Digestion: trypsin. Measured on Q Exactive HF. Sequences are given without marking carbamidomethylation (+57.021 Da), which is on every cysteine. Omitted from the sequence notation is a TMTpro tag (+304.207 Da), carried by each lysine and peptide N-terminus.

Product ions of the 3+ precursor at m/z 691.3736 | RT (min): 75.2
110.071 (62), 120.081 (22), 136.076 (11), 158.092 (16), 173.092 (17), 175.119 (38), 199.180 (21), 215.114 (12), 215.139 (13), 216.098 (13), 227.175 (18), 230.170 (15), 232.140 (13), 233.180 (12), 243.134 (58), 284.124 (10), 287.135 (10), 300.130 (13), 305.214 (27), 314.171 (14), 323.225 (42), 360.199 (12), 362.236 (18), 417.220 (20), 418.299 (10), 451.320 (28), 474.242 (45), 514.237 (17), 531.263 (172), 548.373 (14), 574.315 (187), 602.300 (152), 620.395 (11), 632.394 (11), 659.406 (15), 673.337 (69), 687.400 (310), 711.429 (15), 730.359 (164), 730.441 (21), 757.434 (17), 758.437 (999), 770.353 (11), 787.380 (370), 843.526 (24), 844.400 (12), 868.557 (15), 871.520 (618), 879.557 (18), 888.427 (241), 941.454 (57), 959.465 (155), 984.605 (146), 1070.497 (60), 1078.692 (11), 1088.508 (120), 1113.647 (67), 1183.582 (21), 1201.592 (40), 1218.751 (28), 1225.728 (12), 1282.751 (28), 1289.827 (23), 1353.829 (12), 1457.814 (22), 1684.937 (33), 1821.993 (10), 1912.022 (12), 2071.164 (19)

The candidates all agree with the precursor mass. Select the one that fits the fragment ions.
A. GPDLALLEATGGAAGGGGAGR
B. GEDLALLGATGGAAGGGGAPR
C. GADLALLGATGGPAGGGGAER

Option: A; peptide: GPDLALLEATGGAAGGGGAGR.

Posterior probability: 99%
Labelled peaks: 158.092 -> y1-NH3, 173.092 -> int(AT), 175.119 -> y1, 199.180 -> int(LL-CO), 215.114 -> y2-NH3, 215.139 -> int(LE-CO), 216.098 -> int(TGG), 227.175 -> int(LL), 232.140 -> y2, 243.134 -> int(LE), 287.135 -> int(ATGG), 305.214 -> intact tag, 314.171 -> int(LEA), 360.199 -> y4, 362.236 -> b1, 417.220 -> y5, 474.242 -> y6, 514.237 -> y7-NH3, 531.263 -> y7, 574.315 -> b3, 602.300 -> y8, 659.406 -> a4, 673.337 -> y9, 687.400 -> b4, 730.359 -> y10, 730.441 -> a5, 758.437 -> b5, 770.353 -> y11-NH3, 787.380 -> y11, 843.526 -> a6, 871.520 -> b6, 888.427 -> y12, 941.454 -> y13-H2O, 959.465 -> y13, 984.605 -> b7, 1070.497 -> y14-H2O, 1088.508 -> y14, 1113.647 -> b8, 1183.582 -> y15-H2O, 1201.592 -> y15